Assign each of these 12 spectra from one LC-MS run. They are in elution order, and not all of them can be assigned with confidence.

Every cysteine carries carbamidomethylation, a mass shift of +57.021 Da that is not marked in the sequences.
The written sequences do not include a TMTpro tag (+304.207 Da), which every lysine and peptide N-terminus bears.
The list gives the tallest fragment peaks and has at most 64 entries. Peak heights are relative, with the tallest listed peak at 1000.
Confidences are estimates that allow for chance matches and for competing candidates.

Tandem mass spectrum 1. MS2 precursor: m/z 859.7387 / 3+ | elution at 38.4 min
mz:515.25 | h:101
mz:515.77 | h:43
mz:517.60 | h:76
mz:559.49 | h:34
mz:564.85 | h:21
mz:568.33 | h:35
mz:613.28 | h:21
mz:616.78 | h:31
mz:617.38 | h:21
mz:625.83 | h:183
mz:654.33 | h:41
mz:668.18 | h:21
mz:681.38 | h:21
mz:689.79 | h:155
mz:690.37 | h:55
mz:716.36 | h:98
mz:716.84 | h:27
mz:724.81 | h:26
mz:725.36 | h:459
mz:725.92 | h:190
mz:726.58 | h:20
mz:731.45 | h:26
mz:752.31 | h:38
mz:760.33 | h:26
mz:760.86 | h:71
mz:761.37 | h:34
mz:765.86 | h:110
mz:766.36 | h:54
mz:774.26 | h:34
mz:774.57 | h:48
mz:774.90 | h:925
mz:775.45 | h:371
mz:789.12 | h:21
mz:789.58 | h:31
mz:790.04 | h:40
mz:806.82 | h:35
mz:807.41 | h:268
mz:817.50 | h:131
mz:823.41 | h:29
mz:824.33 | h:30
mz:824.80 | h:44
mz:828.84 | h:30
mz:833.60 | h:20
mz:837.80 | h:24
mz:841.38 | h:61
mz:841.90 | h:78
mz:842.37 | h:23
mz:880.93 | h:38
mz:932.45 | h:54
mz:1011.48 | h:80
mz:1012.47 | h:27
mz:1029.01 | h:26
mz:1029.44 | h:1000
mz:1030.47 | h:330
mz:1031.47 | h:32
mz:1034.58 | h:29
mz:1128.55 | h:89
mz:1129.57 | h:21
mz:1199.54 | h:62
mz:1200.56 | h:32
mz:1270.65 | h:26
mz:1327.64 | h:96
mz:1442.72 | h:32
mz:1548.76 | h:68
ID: TTSHTSDTN(deam)GAAVPDGQDENVR
Assignment confidence: near certain
Other possibilities: nothing close
Theoretical neutral mass: 2576.1911 Da; Error: +1.2 ppm; Protein: Chorismate mutase I (KY5_1980c, A0A291Q628); Taxon: Streptomyces formicae
Fragment annotation: 515.25 y9^2, 564.85 y10^2, 568.33 b8^2, 625.83 b9^2, 654.33 b10^2, 689.79 b11^2, 716.36 b12-18^2, 725.36 b12^2, 731.45 b4, 760.33 y6, 765.86 b13-18^2, 774.90 b13^2, 817.50 y7, 823.41 b14^2, 880.93 b15^2, 932.45 y8, 1011.48 y9-18, 1029.44 y9, 1030.47 y9 13C, 1034.58 b7, 1128.55 y10, 1129.57 y10 13C, 1199.54 y11, 1200.56 y11 13C, 1270.65 y12, 1327.64 y13, 1442.72 y14, 1548.76 b13

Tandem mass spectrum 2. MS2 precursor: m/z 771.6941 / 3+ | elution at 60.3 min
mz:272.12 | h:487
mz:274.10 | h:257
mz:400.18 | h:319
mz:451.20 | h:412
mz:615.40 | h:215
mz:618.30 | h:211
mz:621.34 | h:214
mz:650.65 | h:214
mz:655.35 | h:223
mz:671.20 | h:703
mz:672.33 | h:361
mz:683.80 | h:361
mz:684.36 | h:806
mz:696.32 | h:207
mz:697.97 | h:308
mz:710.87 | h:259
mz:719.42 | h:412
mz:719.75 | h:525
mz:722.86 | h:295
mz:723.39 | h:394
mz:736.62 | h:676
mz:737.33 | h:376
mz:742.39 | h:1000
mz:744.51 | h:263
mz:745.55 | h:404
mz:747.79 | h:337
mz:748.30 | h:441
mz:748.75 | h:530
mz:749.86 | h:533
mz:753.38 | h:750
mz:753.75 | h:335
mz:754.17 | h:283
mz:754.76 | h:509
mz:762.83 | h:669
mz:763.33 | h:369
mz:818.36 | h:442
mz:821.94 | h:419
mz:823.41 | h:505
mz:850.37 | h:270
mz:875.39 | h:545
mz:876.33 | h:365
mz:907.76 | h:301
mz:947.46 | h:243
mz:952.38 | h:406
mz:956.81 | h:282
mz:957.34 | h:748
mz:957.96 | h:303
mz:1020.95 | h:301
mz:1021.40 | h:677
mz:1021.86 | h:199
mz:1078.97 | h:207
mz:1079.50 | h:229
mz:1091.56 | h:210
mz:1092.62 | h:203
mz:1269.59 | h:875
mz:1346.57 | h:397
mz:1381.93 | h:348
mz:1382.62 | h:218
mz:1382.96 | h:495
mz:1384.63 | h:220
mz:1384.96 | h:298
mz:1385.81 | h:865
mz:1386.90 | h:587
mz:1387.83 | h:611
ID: M(ox)GWQQGEDGGAGFGDVQPR isolated at M+1
Assignment confidence: very likely
Other possibilities: nothing close
Theoretical neutral mass: 2311.0612 Da
Fragment annotation: 272.12 y2, 400.18 y3, 655.35 b9^2, 671.20 y6, 672.33 y6 13C, 683.80 b10^2, 719.75 b11^2, 745.55 y15^2, 748.30 b12^2, 818.36 y7, 823.41 b4, 850.37 b14^2, 875.39 y8, 876.33 y8 13C, 907.76 b15^2, 957.34 b16^2, 1021.40 b17^2

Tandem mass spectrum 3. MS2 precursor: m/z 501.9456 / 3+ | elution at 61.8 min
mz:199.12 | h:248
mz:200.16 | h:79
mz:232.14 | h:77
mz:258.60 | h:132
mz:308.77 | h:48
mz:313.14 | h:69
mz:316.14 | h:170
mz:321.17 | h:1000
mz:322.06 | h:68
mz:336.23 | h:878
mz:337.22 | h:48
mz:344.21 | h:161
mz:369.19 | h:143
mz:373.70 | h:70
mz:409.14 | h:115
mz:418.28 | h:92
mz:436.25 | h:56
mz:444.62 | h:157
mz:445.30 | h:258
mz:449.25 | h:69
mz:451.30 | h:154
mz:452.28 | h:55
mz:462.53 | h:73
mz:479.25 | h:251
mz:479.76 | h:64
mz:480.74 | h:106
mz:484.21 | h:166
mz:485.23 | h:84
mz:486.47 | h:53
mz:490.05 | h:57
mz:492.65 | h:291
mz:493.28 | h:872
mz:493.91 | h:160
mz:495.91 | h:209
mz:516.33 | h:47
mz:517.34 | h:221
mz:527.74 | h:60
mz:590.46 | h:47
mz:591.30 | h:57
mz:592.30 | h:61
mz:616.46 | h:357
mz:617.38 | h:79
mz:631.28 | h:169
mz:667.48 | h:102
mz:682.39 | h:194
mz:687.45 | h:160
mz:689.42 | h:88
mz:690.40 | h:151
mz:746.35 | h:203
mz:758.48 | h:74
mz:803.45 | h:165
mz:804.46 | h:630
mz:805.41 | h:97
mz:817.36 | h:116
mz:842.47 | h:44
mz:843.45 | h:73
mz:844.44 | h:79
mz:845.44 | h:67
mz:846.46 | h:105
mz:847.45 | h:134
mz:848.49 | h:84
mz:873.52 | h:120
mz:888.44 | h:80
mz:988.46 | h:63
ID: IVVAADN(deam)FHGR
Assignment confidence: near certain
Other possibilities: nothing close
Theoretical neutral mass: 1502.8166 Da; Error: -1.1 ppm; Protein: ornithine aminotransferase (KY5_4935c, A0A291QES3); Taxon: Streptomyces formicae
Fragment annotation: 232.14 y2, 258.60 y4^2, 316.14 y5^2, 369.19 y3, 373.70 y6^2, 409.14 y7^2, 418.28 b1, 444.62 y8^2, 495.91 precursor-18^3, 516.33 y4, 517.34 b2, 616.46 b3, 617.38 b3 13C, 631.28 y5, 687.45 b4, 746.35 y6, 758.48 b5, 817.36 y7, 873.52 b6, 888.44 y8, 988.46 b7

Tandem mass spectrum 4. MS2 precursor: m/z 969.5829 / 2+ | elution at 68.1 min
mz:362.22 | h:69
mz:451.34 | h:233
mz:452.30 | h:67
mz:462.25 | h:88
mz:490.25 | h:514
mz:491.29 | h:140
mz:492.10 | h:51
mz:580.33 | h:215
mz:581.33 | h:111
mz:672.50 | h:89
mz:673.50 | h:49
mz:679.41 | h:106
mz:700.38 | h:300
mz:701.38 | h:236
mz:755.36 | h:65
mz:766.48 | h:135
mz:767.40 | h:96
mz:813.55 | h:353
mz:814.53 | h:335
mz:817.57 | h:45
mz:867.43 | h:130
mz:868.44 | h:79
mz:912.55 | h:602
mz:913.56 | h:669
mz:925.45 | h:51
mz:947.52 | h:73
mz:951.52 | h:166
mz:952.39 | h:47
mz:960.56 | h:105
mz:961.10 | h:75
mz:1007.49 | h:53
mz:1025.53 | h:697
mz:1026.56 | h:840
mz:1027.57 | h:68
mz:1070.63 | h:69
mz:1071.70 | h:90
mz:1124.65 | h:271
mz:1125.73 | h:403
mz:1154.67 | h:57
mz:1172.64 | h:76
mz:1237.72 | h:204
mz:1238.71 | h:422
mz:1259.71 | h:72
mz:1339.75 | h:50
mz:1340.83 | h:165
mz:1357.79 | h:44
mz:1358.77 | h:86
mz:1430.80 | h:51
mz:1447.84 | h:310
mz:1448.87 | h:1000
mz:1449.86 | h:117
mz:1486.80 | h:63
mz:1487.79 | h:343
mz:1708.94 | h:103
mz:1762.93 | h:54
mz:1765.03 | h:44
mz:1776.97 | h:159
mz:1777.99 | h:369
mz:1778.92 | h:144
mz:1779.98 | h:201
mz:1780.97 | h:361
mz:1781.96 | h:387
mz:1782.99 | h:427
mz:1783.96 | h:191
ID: GQPILVGTTSVEK isolated at M+1
Assignment confidence: near certain
Other possibilities: nothing close
Theoretical neutral mass: 1936.1490 Da; Protein: Protein translocase subunit SecA (secA, A0A291Q9L4); Taxon: Streptomyces formicae
Fragment annotation: 362.22 b1, 451.34 y1, 452.30 y1 13C, 462.25 a2, 490.25 b2, 491.29 b2 13C, 580.33 y2, 672.50 a4, 679.41 y3, 700.38 b4, 766.48 y4, 813.55 b5, 867.43 y5, 868.44 y5 13C, 912.55 b6, 951.52 y6-17 or b7-18, 1007.49 y7-18, 1025.53 y7, 1070.63 b8, 1124.65 y8, 1154.67 b9-17, 1237.72 y9, 1339.75 b11-18, 1340.83 b11-17, 1357.79 b11, 1430.80 y11-17, 1447.84 y11, 1486.80 b12

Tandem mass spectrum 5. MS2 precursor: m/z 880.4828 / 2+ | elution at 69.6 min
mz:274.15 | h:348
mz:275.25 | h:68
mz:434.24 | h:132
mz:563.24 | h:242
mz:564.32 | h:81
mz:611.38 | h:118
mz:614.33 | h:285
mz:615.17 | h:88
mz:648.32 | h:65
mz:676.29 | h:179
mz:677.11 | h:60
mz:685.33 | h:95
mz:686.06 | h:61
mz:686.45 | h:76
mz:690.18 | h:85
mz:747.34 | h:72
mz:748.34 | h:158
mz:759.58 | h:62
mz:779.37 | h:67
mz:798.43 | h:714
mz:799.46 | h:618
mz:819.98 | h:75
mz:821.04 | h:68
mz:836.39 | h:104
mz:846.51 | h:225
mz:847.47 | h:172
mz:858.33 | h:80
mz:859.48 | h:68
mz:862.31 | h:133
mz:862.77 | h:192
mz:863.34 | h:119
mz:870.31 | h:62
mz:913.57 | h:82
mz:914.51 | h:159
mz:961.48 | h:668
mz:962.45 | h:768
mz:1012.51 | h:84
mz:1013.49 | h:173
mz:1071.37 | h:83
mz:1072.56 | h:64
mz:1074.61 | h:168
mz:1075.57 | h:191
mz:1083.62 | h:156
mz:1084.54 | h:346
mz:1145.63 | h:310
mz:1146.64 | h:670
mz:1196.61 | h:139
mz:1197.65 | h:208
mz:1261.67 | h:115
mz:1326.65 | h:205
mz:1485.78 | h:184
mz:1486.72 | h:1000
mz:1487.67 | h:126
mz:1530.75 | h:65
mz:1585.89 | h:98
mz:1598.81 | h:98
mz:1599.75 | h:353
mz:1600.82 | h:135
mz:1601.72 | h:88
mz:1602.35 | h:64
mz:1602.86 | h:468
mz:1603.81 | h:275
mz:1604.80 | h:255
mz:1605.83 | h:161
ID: EEIAVDLAPQDVR isolated at M+1
Assignment confidence: near certain
Other possibilities: nothing close
Theoretical neutral mass: 1757.9484 Da; Protein: Uncharacterized protein (KY5_1606c, A0A291Q5A4); Taxon: Streptomyces formicae
Fragment annotation: 274.15 y2, 434.24 b1, 563.24 b2, 564.32 b2 13C, 614.33 y5, 615.17 y5 13C, 648.32 a3, 676.29 b3, 677.11 b3 13C, 685.33 y6, 747.34 b4, 798.43 y7, 846.51 b5, 913.57 y8, 961.48 b6, 1012.51 y9, 1074.61 b7, 1083.62 y10, 1145.63 b8, 1196.61 y11, 1485.78 b11

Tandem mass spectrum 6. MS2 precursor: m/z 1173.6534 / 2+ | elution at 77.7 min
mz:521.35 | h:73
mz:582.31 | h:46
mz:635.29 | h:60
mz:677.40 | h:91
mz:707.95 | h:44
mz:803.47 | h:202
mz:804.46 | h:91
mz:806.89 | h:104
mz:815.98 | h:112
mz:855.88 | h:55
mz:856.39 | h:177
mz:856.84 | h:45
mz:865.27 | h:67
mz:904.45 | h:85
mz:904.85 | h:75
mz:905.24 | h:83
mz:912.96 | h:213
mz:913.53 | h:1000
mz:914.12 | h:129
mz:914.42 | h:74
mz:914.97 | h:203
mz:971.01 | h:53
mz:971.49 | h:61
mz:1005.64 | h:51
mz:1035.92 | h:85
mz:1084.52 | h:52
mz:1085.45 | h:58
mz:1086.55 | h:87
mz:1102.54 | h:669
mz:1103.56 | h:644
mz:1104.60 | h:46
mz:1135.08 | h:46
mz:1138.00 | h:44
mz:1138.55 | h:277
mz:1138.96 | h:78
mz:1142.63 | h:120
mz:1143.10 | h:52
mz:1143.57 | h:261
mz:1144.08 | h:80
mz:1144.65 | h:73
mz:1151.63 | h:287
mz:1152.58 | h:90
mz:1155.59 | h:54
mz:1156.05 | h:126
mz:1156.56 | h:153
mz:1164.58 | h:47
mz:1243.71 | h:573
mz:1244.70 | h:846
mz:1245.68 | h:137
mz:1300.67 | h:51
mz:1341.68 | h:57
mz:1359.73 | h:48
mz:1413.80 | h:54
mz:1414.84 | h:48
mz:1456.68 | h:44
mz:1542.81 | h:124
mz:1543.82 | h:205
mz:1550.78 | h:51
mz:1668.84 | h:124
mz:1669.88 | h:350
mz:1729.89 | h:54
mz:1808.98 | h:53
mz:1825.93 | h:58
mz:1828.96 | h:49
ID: TDRPVN(deam)DVVIESVVIETR
Assignment confidence: likely
Other possibilities: TDRPVNDVVIESVVIETR isolated at M+1 [long shot]
A deamidated peptide is hard to tell from a heavier isotope of the unmodified one.
Protein: Peptidyl-prolyl cis-trans isomerase (KY5_4089, A0A291QC88); Taxon: Streptomyces formicae
Fragment annotation, taking the likeliest candidate: 521.35 b2, 677.40 b3, 707.95 b10^2, 803.47 y7, 804.46 y7 13C, 815.98 b12^2, 856.39 b5-17, 904.45 y16-18^2, 913.53 y16^2, 914.97 b14^2, 971.01 y17^2, 971.49 b6-17, 1085.45 b7-18, 1086.55 b7-17, 1164.58 precursor-18^2, 1243.71 y11, 1341.68 y12-17, 1456.68 y13-17, 1543.82 b11, 1669.88 y15, 1729.89 b13, 1808.98 y16-17, 1825.93 y16, 1828.96 b14

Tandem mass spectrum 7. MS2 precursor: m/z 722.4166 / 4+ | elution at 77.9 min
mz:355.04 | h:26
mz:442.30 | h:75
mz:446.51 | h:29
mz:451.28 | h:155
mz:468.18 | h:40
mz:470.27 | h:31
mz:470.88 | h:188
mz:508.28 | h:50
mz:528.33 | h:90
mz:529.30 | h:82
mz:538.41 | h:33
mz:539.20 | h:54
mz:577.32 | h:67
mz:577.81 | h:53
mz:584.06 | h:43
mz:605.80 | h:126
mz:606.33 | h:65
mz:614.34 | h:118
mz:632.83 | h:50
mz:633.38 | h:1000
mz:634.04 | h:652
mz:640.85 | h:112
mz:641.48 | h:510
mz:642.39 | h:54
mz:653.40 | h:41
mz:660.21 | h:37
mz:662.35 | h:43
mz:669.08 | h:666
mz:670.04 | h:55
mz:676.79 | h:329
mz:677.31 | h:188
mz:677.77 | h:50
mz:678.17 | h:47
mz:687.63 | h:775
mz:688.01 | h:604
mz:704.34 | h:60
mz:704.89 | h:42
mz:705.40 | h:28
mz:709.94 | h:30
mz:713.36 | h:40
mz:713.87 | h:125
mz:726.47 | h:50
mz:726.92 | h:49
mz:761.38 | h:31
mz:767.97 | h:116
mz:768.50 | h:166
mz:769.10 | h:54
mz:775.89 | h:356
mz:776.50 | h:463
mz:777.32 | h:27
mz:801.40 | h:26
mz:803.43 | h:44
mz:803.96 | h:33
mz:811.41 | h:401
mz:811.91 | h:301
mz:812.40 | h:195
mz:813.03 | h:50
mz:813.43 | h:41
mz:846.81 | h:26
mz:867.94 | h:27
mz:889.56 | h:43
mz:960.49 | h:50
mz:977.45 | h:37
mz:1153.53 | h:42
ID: EDINYDVGAAVVAPLN(deam)GKK
Assignment confidence: very likely
Other possibilities: nothing close
Theoretical neutral mass: 2885.6320 Da; Error: +1.8 ppm; Protein: Peptidase (KY5_7578c, A0A291QM55); Taxon: Streptomyces formicae
Fragment annotation: 451.28 y1, 470.88 y3^2, 528.33 y4^2, 605.80 b8^2, 633.38 y6^2, 641.48 b9^2, 662.35 b3, 669.08 y7^2, 676.79 b10^2, 726.47 b11^2, 767.97 y9^2, 775.89 b12^2, 776.50 b4, 777.32 b4 13C, 811.41 b13^2, 1153.53 b7

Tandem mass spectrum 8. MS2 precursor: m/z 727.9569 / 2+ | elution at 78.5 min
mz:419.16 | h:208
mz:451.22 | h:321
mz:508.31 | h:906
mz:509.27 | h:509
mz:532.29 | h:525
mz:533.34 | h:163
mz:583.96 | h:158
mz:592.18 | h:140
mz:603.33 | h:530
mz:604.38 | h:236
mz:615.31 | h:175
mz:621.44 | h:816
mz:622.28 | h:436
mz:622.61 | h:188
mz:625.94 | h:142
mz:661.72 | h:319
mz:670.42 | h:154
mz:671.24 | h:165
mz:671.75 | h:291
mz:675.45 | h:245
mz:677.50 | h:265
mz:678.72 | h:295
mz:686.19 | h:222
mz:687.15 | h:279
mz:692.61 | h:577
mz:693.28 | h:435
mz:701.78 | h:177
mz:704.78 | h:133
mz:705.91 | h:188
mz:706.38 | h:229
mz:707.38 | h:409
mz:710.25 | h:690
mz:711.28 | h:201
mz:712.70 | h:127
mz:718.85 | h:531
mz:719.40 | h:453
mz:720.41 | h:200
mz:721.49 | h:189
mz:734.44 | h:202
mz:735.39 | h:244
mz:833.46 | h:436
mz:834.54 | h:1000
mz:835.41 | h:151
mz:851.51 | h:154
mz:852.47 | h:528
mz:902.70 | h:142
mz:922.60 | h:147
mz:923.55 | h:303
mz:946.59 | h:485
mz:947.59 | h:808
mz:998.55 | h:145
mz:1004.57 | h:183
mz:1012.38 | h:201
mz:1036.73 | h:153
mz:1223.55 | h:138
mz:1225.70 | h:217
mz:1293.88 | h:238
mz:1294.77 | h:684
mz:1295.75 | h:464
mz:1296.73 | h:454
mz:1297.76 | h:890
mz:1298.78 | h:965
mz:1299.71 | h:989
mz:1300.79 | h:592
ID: NLAMVIGK isolated at M+1
Assignment confidence: near certain
Other possibilities: nothing close
Theoretical neutral mass: 1452.8984 Da; Protein: Oxidoreductase YncB (KY5_2485c, A0A291Q7N2); Taxon: Streptomyces formicae
Fragment annotation: 419.16 b1, 451.22 y1, 508.31 y2, 532.29 b2, 533.34 b2 13C, 603.33 b3, 621.44 y3, 622.28 y3 13C, 706.38 a4, 734.44 b4, 833.46 b5, 851.51 y5, 922.60 y6, 946.59 b6

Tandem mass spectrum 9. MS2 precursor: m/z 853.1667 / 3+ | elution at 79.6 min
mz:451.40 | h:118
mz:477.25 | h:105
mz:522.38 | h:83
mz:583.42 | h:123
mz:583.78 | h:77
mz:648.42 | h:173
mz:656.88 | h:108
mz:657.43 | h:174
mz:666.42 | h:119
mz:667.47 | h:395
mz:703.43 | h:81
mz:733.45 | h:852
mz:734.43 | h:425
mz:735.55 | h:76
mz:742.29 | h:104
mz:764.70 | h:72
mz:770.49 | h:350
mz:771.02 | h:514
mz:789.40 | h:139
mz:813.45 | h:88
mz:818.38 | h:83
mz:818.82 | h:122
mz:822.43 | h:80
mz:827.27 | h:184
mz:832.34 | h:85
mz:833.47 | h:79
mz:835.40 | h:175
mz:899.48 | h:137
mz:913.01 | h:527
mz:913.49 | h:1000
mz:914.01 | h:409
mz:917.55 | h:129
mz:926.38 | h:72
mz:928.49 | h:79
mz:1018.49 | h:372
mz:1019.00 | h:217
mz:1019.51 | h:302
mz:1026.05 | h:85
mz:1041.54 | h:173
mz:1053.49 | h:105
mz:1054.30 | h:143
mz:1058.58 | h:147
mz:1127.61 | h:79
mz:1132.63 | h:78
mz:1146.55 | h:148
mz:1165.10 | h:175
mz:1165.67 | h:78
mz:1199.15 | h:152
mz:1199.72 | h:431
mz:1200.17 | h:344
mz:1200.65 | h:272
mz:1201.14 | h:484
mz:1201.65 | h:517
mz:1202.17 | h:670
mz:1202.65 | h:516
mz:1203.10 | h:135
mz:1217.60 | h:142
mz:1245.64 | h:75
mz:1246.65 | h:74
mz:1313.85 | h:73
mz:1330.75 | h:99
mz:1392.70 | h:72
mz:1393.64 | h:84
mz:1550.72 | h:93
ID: GDLLEAN(deam)GGIFKPQGK
Assignment confidence: very likely
Other possibilities: nothing close
Theoretical neutral mass: 2556.4733 Da; Error: +1.9 ppm; Protein: Malate dehydrogenase (mdh, A0A291QDZ5); Taxon: Streptomyces formicae
Fragment annotation: 451.40 y1, 477.25 b2, 583.42 y5^2, 656.88 y13^3 or y6^2, 703.43 b4, 733.45 y4, 734.43 y4 13C, 742.29 y8^2, 770.49 y9^2, 832.34 b5, 913.49 b12^2, 928.49 y12^2, 1018.49 b7, 1026.05 b14^2, 1041.54 y14^2, 1054.30 b15^2, 1132.63 b9, 1165.67 y5, 1245.64 b10, 1246.65 b10 13C, 1392.70 b11

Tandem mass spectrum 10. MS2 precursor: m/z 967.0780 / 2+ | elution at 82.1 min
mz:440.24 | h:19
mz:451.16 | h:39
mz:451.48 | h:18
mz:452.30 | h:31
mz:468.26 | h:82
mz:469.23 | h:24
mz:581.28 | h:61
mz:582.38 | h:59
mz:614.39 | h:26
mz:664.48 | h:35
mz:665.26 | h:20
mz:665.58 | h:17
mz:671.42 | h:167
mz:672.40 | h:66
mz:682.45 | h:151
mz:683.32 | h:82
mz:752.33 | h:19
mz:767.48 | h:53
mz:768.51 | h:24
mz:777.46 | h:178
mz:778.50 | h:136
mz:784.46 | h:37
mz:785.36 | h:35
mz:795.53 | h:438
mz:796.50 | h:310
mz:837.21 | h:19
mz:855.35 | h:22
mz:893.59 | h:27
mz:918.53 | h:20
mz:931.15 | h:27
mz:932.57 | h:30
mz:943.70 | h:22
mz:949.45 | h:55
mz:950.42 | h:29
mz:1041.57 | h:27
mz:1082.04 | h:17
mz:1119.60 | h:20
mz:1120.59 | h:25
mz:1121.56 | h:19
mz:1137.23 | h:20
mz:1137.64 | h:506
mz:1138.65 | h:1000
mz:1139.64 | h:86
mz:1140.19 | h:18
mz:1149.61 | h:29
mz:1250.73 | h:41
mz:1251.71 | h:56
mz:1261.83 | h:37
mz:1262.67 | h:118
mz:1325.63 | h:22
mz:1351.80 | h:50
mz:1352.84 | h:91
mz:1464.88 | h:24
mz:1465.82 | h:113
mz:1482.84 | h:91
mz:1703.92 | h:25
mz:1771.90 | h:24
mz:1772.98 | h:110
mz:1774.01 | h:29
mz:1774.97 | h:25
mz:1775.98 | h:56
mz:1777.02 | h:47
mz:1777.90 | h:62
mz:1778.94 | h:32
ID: YLTIPGQAIGYK isolated at M+1
Assignment confidence: toss-up
Other possibilities: YLTIPGQ(deam)AIGYK [toss-up]
A deamidated peptide is hard to tell from a heavier isotope of the unmodified one.
Protein: Uncharacterized protein (KY5_0425, A0A291Q1P0); Taxon: Streptomyces formicae
Fragment annotation, taking the likeliest candidate: 440.24 a1, 468.26 b1, 469.23 b1 13C, 581.28 b2, 614.39 y2, 664.48 b3-18, 671.42 y3, 672.40 y3 13C, 682.45 b3, 683.32 b3 13C, 777.46 b4-18, 784.46 y4, 795.53 b4, 932.57 b6-17, 949.45 b6, 950.42 b6 13C, 1119.60 y8-18, 1137.64 y8, 1250.73 y9, 1261.83 b9, 1351.80 y10

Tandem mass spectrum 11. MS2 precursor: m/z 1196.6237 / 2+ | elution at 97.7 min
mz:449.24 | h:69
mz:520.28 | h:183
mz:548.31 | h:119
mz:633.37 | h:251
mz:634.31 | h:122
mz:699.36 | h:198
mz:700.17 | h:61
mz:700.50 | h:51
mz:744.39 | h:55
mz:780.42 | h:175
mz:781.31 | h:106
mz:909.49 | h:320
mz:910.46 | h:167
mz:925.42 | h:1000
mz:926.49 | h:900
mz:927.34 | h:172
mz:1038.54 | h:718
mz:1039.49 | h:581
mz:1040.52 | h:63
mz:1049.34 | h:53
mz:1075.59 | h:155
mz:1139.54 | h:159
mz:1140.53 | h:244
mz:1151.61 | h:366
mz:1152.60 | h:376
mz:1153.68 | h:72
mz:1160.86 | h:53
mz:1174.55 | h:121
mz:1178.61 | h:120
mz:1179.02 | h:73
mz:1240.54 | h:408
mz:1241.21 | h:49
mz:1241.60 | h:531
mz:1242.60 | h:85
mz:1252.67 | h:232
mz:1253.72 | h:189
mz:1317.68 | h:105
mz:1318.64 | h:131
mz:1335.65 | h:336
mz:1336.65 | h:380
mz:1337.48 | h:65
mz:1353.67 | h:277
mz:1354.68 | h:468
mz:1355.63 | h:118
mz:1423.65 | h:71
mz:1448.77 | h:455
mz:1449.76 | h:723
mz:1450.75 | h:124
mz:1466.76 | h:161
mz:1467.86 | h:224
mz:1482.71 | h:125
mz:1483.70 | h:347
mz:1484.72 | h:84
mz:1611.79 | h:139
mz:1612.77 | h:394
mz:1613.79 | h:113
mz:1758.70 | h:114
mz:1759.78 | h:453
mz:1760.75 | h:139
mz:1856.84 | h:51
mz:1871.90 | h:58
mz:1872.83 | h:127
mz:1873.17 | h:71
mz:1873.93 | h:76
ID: GSALFEEITTLPEYYPTR isolated at M+1
Assignment confidence: near certain
Other possibilities: nothing close
Theoretical neutral mass: 2390.2330 Da; Protein: Histidine N-alpha-methyltransferase (egtD, A0A291QLZ0); Taxon: Streptomyces formicae
Fragment annotation: 449.24 b2, 520.28 b3, 633.37 b4, 634.31 b4 13C, 699.36 y5, 700.17 y5 13C, 780.42 b5, 781.31 b5 13C, 909.49 b6, 910.46 b6 13C, 925.42 y7, 1038.54 y8 or b7, 1139.54 y9, 1151.61 b8, 1240.54 y10, 1252.67 b9, 1253.72 b9 13C, 1335.65 b10-18, 1336.65 y11-17 or b10-17, 1353.67 y11 or b10, 1448.77 b11-18, 1466.76 b11, 1482.71 y12, 1611.79 y13, 1758.70 y14, 1871.90 y15

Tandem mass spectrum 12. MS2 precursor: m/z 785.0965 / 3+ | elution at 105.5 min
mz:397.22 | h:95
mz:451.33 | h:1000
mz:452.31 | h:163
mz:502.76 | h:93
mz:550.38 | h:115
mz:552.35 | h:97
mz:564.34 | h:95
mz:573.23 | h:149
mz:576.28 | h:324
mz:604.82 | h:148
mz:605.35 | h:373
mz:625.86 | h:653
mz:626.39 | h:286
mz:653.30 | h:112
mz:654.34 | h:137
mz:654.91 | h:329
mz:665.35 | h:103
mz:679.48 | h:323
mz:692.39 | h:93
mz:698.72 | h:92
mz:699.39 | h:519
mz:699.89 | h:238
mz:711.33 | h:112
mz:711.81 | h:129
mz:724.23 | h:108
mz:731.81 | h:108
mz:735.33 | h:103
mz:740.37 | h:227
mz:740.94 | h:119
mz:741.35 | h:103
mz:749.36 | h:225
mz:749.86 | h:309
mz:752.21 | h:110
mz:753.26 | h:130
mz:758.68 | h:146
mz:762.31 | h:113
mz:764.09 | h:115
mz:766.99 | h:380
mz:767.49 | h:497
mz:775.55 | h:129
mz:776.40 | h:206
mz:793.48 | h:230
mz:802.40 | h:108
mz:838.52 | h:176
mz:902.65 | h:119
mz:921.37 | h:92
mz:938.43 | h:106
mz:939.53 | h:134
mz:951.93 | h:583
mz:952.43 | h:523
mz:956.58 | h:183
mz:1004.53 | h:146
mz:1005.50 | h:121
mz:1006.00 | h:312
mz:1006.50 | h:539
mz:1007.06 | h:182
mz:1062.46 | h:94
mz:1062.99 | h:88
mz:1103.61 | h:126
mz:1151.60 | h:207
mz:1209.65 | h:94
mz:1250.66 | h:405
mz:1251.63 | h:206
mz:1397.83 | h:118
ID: VLGDEWFVFYNN(deam)LK
Assignment confidence: likely
Other possibilities: VLGDEWFVFYN(deam)NLK [long shot]
The fragments leave the site open.
Protein: Tellurium resistance protein TerD (KY5_2443c, A0A291Q6W0); Taxon: Streptomyces formicae
Fragment annotation, taking the likeliest candidate: 397.22 y4^2, 451.33 y1, 452.31 y1 13C, 552.35 y6^2, 564.34 y2, 576.28 b7^2, 625.86 b8^2, 679.48 y3, 699.39 b9^2, 793.48 y4, 939.53 y5-17, 951.93 b13^2, 956.58 y5, 1004.53 b6, 1103.61 y6, 1151.60 b7, 1250.66 b8, 1251.63 b8 13C, 1397.83 b9

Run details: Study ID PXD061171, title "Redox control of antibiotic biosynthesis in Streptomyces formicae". The sample comes from Streptomyces formicae. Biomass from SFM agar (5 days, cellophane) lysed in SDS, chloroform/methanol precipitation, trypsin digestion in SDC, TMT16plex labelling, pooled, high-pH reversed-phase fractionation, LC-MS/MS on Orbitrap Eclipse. The sample: material: whole-cell biomass; medium: SFM agar; time: 5 days growth. The digesting enzyme was trypsin. How were the spectra acquired? On Orbitrap Eclipse, using CID. Fragments were measured at unit resolution, so match them within 0.5 m/z.